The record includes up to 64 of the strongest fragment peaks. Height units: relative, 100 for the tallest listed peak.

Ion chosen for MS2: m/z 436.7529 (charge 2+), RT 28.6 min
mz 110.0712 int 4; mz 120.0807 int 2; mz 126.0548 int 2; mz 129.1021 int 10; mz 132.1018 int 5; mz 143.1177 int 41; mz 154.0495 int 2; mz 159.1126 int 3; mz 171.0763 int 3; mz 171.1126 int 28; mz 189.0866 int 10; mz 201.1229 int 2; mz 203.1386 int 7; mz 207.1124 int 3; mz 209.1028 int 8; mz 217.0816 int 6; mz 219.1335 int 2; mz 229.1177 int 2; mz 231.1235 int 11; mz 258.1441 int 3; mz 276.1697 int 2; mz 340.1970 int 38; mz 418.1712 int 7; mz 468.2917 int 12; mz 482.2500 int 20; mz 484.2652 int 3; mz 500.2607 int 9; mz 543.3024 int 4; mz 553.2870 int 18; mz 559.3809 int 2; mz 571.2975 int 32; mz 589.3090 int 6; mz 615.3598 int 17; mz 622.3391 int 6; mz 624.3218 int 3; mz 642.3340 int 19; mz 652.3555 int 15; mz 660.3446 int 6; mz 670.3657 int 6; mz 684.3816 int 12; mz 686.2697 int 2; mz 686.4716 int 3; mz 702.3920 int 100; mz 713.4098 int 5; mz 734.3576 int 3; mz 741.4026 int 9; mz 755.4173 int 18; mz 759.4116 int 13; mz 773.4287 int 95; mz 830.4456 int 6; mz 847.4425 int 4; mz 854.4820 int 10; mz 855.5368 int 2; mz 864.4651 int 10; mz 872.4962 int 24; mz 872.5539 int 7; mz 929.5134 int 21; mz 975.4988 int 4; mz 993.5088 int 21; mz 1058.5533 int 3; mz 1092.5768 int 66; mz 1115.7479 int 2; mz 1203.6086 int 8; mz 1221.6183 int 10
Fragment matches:
110.0712  Imm-H
120.0807  Imm-F
132.1018  y(1)
143.1177  a(2)
171.1126  b(2)
203.1386  y(2)
209.1028  int. HA
258.1441  b(3)
276.1697  int. FK
340.1970  y(3)
468.2917  y(4)
484.2652  int. FKHA
500.2607  int. SFKH
615.3598  y(5)
652.3555  b(6)-H2O
670.3657  b(6)
684.3816  y(6)-H2O
702.3920  y(6)
713.4098  a(7)
741.4026  b(7)
755.4173  y(7)-H2O
773.4287  y(7)
872.4962  parent
Top candidate: VASFKHAL - 99%
Formula: C41H65N11O10
Mass error: -0.4 ppm
Explained intensity: 55%
Cleavages seen: 7 of 7
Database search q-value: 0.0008
From protein: Survival motor neuron protein (SMN1, Q16637)
Organism: Homo sapiens
Stretches of unproven order: none

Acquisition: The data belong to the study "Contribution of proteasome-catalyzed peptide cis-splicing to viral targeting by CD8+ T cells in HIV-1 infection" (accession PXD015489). The sample comes from Homo sapiens. Recorded for this sample: strain: C8166; material: T cell line cells; treatment: HIV-1 IIIB infection; extract: HLA class I-bound peptides (W6/32 immunoprecipitation). The peptides went into the measurement without being digested by a protease. Spectrometer: Orbitrap Fusion Lumos.